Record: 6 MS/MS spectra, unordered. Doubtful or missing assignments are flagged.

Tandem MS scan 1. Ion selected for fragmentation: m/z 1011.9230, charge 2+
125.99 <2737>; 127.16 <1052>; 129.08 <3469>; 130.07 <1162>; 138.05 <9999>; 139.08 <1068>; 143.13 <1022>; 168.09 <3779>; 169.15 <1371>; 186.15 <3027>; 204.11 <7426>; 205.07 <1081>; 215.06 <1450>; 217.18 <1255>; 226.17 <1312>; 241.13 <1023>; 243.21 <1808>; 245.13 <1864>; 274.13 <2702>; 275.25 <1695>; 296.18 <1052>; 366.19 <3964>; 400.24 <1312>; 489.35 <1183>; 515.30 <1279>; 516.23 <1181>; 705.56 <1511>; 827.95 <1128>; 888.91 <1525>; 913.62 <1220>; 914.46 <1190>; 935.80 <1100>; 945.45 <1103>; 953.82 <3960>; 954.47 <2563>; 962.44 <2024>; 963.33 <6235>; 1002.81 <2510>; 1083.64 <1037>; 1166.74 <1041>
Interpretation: no confident match

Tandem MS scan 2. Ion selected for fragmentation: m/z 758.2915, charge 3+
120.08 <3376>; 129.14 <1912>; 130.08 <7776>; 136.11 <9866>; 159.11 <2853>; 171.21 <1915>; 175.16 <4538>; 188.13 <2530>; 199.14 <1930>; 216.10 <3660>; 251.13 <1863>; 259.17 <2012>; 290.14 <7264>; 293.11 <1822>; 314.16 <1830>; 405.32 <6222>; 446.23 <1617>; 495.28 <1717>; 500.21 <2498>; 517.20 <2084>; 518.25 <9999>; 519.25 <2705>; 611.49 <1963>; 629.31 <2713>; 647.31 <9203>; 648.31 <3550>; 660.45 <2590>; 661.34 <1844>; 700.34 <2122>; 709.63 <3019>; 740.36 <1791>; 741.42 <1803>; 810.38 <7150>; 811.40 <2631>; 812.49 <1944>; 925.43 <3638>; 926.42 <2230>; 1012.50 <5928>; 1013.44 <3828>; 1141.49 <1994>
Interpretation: NTFT[+79.9663]AWSDEESDYEIDDR - low; alternatively NTFTAWS[+79.9663]DEESDYEIDDR - very low
Same sequence; the site is what is uncertain.
Peak assignments (best match):
120.08 <3376> F immonium; 129.14 <1912> ?; 130.08 <7776> ?; 136.11 <9866> Y immonium; 159.11 <2853> W immonium; 171.21 <1915> ?; 175.16 <4538> y1; 188.13 <2530> a2; 199.14 <1930> b2-NH3; 216.10 <3660> b2; 251.13 <1863> ?; 259.17 <2012> ?; 290.14 <7264> y2; 293.11 <1822> ?; 314.16 <1830> ?; 405.32 <6222> y3; 446.23 <1617> b4-H3PO4; 495.28 <1717> ?; 500.21 <2498> y4-H2O; 517.20 <2084> b5-H3PO4; 518.25 <9999> y4; 519.25 <2705> y4+i; 611.49 <1963> ?; 629.31 <2713> y5-H2O; 647.31 <9203> y5; 648.31 <3550> y5+i; 660.45 <2590> ?; 661.34 <1844> ?; 700.34 <2122> ?; 709.63 <3019> ?; 740.36 <1791> ?; 741.42 <1803> ?; 810.38 <7150> y6; 811.40 <2631> y6+i; 812.49 <1944> ?; 925.43 <3638> y7; 926.42 <2230> y7+i; 1012.50 <5928> y8; 1013.44 <3828> y8+i; 1141.49 <1994> y9

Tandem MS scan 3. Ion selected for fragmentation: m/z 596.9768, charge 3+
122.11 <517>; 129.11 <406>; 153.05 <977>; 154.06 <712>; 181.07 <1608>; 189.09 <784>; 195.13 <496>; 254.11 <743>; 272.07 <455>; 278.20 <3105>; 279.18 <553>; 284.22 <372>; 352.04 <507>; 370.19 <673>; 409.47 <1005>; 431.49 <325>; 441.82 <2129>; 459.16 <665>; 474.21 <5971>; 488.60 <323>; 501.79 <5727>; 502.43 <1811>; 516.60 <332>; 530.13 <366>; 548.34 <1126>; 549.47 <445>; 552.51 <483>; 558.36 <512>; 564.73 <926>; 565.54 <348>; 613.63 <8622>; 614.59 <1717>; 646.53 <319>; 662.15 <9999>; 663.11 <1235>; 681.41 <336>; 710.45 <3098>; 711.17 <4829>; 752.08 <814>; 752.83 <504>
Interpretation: STT[+79.9663]PPPPPPRPPSRPK - high
Calculated monoisotopic mass: 1787.9084 Da
Stretches of unproven order: S1-T2, P8-R10, P11-P15
Peak assignments:
122.11 <517> ?; 129.11 <406> y1-H2O; 153.05 <977> ?; 154.06 <712> ?; 181.07 <1608> ?; 189.09 <784> b2; 195.13 <496> ?; 254.11 <743> ?; 272.07 <455> b3-H3PO4; 278.20 <3105> ?; 279.18 <553> ?; 284.22 <372> ?; 352.04 <507> b3-H2O; 370.19 <673> b3; 409.47 <1005> y11^3; 431.49 <325> ?; 441.82 <2129> y12^3; 459.16 <665> ?; 474.21 <5971> y13^3; 488.60 <323> ?; 501.79 <5727> y14-H3PO4^3; 502.43 <1811> ?; 516.60 <332> y9^2; 530.13 <366> ?; 548.34 <1126> b15^3; 549.47 <445> ?; 552.51 <483> ?; 558.36 <512> ?; 564.73 <926> ?; 565.54 <348> ?; 613.63 <8622> y11^2; 614.59 <1717> ?; 646.53 <319> b13-H3PO4^2; 662.15 <9999> y12^2; 663.11 <1235> ?; 681.41 <336> y6; 710.45 <3098> y13^2; 711.17 <4829> ?; 752.08 <814> y14-H3PO4^2; 752.83 <504> ?

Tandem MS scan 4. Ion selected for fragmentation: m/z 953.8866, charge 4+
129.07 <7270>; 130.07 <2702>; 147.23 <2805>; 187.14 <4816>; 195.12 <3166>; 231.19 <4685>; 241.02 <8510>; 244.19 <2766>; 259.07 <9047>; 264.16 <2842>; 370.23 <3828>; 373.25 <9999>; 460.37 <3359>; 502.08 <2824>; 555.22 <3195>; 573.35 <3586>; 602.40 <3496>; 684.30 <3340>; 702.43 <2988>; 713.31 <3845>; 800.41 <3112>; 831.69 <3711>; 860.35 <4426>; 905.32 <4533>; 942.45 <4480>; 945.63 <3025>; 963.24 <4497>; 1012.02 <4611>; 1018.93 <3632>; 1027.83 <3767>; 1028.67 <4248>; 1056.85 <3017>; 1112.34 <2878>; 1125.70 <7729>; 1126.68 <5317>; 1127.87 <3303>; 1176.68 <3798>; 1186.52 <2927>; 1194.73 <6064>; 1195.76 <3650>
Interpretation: not identified

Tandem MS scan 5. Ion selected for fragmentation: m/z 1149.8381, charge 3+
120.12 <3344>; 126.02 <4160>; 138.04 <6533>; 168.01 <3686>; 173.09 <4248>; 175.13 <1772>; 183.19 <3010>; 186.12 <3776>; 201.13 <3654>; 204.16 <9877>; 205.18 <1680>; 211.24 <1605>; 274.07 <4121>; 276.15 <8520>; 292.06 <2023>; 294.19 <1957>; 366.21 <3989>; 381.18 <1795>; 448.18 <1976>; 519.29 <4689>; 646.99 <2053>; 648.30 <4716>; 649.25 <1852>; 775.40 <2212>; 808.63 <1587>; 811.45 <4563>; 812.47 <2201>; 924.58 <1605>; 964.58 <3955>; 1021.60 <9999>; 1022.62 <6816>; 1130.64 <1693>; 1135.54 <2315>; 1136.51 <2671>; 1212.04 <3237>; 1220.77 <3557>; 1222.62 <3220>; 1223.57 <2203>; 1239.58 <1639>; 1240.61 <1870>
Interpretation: unknown

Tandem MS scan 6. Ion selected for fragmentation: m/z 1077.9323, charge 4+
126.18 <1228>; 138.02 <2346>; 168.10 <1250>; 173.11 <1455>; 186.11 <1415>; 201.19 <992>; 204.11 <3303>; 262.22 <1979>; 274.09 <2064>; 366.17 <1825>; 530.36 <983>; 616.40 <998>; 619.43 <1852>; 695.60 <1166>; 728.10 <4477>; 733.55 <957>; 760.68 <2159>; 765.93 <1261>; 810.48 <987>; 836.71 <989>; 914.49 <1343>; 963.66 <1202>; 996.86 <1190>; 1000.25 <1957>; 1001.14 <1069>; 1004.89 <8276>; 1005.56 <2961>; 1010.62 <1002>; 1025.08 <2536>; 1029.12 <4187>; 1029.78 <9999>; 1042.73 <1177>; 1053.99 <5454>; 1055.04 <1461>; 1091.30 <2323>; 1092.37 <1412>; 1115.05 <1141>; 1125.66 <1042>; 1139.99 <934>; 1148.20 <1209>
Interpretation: none found

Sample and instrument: The analysed material came from Homo sapiens. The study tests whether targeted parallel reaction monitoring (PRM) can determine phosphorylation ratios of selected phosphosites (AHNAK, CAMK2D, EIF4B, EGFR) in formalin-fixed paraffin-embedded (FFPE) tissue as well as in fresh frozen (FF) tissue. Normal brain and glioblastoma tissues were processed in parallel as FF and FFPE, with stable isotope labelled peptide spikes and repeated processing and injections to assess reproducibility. The mass spectrometer was Orbitrap Fusion Lumos. Expect fragment mass errors of up to 0.5 m/z.